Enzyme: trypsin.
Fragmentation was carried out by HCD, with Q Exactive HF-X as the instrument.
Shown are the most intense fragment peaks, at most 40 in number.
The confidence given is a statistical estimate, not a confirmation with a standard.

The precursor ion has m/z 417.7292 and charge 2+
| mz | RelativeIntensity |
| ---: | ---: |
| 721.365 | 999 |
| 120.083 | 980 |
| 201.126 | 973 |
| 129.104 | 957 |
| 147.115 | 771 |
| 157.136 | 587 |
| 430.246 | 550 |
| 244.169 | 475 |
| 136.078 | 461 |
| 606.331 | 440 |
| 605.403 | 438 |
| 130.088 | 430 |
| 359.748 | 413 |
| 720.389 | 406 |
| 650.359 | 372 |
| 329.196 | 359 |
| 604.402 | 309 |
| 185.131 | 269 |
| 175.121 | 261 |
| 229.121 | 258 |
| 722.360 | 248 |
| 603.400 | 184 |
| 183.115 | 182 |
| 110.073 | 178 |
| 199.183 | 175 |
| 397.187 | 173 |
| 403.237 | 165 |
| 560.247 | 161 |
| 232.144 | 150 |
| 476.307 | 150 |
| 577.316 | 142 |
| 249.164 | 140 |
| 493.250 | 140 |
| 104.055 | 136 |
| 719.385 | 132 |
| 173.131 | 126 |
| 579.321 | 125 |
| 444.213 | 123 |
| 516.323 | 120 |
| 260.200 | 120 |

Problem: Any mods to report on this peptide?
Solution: The answer is no.

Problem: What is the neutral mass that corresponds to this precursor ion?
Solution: The neutral mass is 833.444 Da, from (m/z − 1.00728) × 2.

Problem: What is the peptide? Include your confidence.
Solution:
  IDLNTMK, probable, 95%

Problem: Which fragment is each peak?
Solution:
104.055: Imm-M
129.104: y1-H2O
130.088: y1-NH3
147.115: y1
201.126: a2
229.121: b2
444.213: int. DLNT
493.250: y4
606.331: y5
721.365: y6

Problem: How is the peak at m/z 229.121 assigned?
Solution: m/z 229.121, ion b2, the first 2 residues (ID), charge 1+.